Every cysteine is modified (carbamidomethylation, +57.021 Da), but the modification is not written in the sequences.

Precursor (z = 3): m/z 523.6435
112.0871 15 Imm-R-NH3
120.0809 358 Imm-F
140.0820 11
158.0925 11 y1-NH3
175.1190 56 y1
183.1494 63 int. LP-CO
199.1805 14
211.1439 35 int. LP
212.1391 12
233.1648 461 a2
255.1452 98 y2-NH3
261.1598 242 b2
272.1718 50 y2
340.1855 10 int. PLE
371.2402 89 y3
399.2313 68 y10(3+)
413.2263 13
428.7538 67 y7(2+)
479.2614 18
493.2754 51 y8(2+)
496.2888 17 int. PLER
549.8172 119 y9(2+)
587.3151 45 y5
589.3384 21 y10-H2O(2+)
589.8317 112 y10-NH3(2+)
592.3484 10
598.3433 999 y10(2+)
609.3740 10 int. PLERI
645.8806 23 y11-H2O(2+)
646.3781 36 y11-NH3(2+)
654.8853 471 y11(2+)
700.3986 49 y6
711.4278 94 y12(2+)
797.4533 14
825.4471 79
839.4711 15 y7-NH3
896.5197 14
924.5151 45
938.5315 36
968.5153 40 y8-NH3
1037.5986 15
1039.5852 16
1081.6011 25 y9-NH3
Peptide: FLLPLERISEVPR
Estimated probability: 0.99
Monoisotopic mass: 1567.9086 Da
Precursor mass error: +0.0 ppm
Share of listed intensity explained: 93%
Bonds covered: 11 of 12
Observed mass: 1567.909 Da
Order not fixed by the main ion series: S9-E10

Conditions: Sample conditions: run type: standard. Fragmentation type: HCD. Source: synthetic peptides.